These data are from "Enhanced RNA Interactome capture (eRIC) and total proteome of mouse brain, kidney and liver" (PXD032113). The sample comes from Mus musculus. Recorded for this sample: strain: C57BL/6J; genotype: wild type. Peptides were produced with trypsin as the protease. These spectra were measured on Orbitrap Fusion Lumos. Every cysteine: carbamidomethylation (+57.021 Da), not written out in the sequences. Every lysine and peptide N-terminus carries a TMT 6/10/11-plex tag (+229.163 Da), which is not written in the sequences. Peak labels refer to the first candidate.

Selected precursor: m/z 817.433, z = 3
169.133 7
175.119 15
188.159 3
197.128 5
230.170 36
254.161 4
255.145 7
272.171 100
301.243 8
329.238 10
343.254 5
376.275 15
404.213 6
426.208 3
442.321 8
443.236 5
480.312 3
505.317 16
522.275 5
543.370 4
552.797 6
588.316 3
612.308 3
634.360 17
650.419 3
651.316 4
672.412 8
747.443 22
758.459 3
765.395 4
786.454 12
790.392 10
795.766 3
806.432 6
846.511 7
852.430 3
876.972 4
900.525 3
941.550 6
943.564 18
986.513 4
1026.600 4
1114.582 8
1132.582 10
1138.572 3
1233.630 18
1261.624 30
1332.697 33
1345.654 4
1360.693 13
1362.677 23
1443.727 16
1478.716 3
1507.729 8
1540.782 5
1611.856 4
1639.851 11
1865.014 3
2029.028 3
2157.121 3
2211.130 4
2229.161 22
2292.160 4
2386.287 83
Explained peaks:
* 376.275 = y1 +K
* 505.317 = y2 +E
* 634.360 = y3 +E
* 747.443 = y4 +L
* 846.511 = y5 +V
* 943.564 = y6 +P
* 522.275 = b2 +YE
* 651.316 = b3 +E
* 404.213 = b4++ +R
* 1132.582 = b7 +PVE
* 1261.624 = b8 +E
* 1360.693 = b9 +V
* 1507.729 = b10 +M(ox)
* 852.430 = b12++ +PV
* 1026.600 = y7-CH4SO
* 765.395 = y11-NH3++
* 1865.014 = y14-CH4SO
* 790.392 = b4-NH3
* 986.513 = b6-NH3
* 1443.727 = b10-CH4SO
* 1540.782 = b11-CH4SO
* 1639.851 = b12-CH4SO
* 1233.630 = a8
* 1332.697 = a9
* 230.170 = tag ion
Top candidate: YEERPVEEVM(ox)PVLEEK
Match probability: 0.99
Also possible: n/a
Formula: C103[13C]8H178N22[15N]2O35S
Calculated mass: 2449.2816 Da
Bonds covered: 12 of 15
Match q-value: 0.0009
Taxon: Mus musculus
Specificity: one end was not made by the enzyme